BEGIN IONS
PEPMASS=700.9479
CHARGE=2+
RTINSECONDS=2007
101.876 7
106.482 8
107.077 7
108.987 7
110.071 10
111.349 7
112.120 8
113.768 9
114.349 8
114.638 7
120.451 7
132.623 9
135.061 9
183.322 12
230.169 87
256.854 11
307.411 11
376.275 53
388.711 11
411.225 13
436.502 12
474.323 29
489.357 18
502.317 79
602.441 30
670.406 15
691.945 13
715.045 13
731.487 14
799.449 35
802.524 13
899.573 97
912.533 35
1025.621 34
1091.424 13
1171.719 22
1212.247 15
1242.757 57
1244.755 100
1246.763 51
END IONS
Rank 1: SGK(+229.16)PAELLK(+229.16), probability 0.99
PTMs: a TMT 6/10/11-plex tag on K3 and a TMT 6/10/11-plex tag on K9
Formula: C58[13C]8H115N13[15N]2O17
Calculated mass: 1399.8804 Da
Cleavages seen: 6 of 8
Protein match: Transketolase (TKT, A0ABI7YVR3)
Residues: 658-666
Precursor neutral mass: 1399.881 Da
Order taken from the database: S1-K3
Labelled peaks: 899.573: y6+, 230.169: intact tag, 502.317: b3+, 376.275: y1+, 912.533: b7+, 799.449: b6+, 1025.621: b8+, 602.441: y3+, 474.323: a3+, 489.357: y2+, 670.406: b5+, 731.487: y4+, 411.225: PAEL internal, 802.524: y5+, 691.945: p-H2O++

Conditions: Organism of origin: Felis catus. Digest: trypsin. MS used: Orbitrap Fusion Lumos.